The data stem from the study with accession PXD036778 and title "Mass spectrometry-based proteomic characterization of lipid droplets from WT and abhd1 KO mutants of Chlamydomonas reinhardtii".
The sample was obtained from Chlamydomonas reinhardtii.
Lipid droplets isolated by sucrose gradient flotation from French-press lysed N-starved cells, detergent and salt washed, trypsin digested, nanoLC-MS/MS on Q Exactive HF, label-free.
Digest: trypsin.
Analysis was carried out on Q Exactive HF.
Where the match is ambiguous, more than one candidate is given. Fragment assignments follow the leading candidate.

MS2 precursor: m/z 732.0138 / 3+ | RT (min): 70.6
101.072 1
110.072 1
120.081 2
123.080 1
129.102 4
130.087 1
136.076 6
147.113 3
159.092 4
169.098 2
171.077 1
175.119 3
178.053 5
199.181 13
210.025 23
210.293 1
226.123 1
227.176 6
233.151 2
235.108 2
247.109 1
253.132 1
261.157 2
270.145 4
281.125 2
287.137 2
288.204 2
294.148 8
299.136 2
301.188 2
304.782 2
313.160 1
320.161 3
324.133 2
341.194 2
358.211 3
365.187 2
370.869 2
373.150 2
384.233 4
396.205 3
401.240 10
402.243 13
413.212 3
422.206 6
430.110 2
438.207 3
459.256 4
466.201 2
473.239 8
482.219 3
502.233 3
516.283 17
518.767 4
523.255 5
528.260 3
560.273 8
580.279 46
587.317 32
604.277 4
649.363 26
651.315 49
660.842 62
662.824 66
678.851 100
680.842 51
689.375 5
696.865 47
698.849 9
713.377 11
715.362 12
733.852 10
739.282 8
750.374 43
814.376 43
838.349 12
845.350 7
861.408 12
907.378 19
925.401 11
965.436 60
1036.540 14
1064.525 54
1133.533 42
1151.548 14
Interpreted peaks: [(147.113, "y1 +K"), (294.148, "y2 +M(+15.99)"), (365.187, "y3 +A"), (422.206, "y4 +G"), (523.255, "y5 +T"), (580.279, "y6 +G"), (651.315, "y7 +A"), (814.376, "y8 +Y"), (227.176, "b2 +IL"), (965.436, "b9"), (1064.525, "b10 +V"), (1151.548, "b11 +S"), (129.102, "y1-H2O"), (130.087, "y1-NH3"), (301.188, "y3-CH4SO"), (358.211, "y4-CH4SO"), (459.256, "y5-CH4SO"), (587.317, "y7-CH4SO"), (750.374, "y8-CH4SO"), (925.401, "y9-NH3"), (1133.533, "b11-H2O"), (199.181, "a2"), (287.137, "internal-AGTG"), (324.133, "internal-ADH"), (373.150, "internal-WAD"), (101.072, "immonium Q"), (110.072, "immonium H"), (136.076, "immonium Y"), (159.092, "immonium W")]
Sequence: ILWADHGDGVSTQYAGTGAM(+15.99)K
Probability: 99%
PTMs: oxidation on M20
Chemical formula: C95H144N26O32S
Monoisotopic mass: 2193.0161 Da
Explained intensity: 43%
Bonds covered: 12 of 20
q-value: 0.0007
Protein's organism: Chlamydomonas reinhardtii
Stretches of unproven order: W3-G9, T12-Q13